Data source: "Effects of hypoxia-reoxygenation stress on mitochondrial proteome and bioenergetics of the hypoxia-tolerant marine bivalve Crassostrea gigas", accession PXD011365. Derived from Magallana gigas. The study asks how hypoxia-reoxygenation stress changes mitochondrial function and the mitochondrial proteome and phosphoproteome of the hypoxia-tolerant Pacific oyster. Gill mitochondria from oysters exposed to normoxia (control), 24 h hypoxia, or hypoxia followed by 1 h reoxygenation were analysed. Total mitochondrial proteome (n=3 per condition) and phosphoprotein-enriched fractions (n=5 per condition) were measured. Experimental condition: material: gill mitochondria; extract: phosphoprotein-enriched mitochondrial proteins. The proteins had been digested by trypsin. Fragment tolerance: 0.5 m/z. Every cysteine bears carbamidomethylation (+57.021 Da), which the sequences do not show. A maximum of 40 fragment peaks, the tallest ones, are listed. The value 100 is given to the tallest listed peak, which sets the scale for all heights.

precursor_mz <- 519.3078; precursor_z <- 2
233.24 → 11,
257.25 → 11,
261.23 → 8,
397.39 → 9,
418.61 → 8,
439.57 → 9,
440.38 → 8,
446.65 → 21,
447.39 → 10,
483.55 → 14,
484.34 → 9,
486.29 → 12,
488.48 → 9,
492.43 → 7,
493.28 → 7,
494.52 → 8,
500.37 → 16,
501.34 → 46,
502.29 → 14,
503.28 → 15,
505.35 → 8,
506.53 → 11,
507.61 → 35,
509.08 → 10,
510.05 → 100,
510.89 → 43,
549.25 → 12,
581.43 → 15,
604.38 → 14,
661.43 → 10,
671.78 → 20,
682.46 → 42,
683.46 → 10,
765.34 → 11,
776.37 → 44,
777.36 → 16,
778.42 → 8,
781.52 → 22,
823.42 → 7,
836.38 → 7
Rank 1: AGQVTAIHLK
P(correct): 0.99
Formula: C46H80N14O13 | Calculated mass: 1036.6029 Da | Share of listed intensity explained: 33% | Bonds covered: 5 of 9 | Precursor neutral mass: 1036.601 Da
Peak annotations: b3 at 257.25, y3 at 397.39, y4-H2O at 492.43, y4-NH3 at 493.28, precursor-H2O 2+ at 510.05, y5 at 581.43, y6 at 682.46, y6 13C at 683.46, b8 at 778.42, y7 at 781.52